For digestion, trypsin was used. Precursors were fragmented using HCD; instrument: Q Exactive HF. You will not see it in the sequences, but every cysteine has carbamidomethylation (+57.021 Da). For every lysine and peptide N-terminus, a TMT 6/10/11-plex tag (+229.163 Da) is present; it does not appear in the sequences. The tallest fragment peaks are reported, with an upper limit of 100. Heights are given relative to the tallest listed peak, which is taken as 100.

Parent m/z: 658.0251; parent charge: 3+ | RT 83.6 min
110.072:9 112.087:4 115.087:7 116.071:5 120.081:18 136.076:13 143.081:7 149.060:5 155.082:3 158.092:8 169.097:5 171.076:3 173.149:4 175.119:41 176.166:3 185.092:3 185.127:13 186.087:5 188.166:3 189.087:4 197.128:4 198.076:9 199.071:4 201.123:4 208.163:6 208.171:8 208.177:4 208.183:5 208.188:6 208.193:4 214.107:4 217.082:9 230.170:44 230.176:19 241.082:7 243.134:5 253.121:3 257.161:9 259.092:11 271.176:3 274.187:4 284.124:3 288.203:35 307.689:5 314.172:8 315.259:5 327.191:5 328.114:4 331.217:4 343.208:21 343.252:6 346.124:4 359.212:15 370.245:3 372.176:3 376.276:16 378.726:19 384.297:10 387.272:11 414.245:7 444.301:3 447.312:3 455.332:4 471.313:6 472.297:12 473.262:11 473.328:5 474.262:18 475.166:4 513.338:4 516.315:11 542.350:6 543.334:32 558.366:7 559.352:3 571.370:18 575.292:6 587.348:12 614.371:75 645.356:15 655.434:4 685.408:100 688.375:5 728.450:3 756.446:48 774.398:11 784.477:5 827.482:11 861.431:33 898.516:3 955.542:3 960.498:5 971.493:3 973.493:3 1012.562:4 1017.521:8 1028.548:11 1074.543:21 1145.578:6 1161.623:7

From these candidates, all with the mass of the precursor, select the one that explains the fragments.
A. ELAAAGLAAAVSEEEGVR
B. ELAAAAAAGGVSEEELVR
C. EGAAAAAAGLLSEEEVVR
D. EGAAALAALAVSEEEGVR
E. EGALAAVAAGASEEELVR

B

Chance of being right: 99%
Ions assigned:
  175.119 y1
  274.187 y2
  387.272 y3
  516.315 y4
  645.356 y5
  774.398 y6
  861.431 y7
  960.498 y8
  1017.521 y9
  1074.543 y10
  1145.578 y11
  359.212 b1
  472.297 b2
  543.334 b3
  614.371 b4
  685.408 b5
  756.446 b6
  827.482 b7
  898.516 b8
  955.542 b9
  1012.562 b10
  158.092 y1-17
  257.161 y2-17
  370.245 y3-17
  331.217 a1
  444.301 a2
  728.450 a6
  115.087 internal AA-28
  143.081 internal AA
  185.127 internal LA
  186.087 internal AGG
  189.087 internal SE-28
  199.071 internal SE-18
  217.082 internal SE
  241.082 internal EE-18
  243.134 internal EL
  259.092 internal EE
  328.114 internal SEE-18
  346.124 internal SEE
  372.176 internal EEL
  475.166 internal SEEE
  112.087 immonium R-17
  230.170 cleaved tag